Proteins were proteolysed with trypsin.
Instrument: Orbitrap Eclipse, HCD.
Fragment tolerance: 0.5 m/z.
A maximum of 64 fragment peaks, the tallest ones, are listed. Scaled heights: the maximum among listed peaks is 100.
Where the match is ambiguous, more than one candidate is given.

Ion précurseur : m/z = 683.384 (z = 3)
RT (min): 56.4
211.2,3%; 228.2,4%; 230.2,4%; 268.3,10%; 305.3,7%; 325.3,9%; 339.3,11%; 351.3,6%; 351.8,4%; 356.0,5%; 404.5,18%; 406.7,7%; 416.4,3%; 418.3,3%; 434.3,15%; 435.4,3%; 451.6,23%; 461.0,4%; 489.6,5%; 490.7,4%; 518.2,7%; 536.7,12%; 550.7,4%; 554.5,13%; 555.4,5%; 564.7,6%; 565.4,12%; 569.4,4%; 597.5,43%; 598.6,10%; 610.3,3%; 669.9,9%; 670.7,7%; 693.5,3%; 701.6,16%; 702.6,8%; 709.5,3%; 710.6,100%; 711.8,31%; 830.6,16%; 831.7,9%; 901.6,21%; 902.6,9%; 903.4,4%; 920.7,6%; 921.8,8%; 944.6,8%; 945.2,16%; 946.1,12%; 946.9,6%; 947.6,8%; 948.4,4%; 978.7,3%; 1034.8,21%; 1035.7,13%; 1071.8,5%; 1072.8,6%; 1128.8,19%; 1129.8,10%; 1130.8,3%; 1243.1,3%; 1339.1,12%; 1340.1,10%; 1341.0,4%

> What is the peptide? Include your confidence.
[+304.2071]-EYLPIGGLAEFCK[+304.2071]
How sure: confident
Also possible: nothing close

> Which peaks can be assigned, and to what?
710.6 is b3, 597.5 is b2, 711.8 is b3 iso1, 451.6 is y1 or y5++, 901.6 is y5, 1034.8 is b7, 1128.8 is y8, 404.5 is b4++, 830.6 is y4, 701.6 is y3, 434.3 is b1, 1035.7 is b7 iso1, 554.5 is y2, 536.7 is y7++, 598.6 is b2 iso1, 831.7 is y4 iso1, 669.9 is y10++, 902.6 is y5 iso1, 702.6 is y3 iso1, 518.2 is b7++, 920.7 is b5, 489.6 is b6++, 555.4 is y2 iso1, 1071.8 is y7, 569.4 is a2, 610.3 is b9++, 435.4 is b1 iso1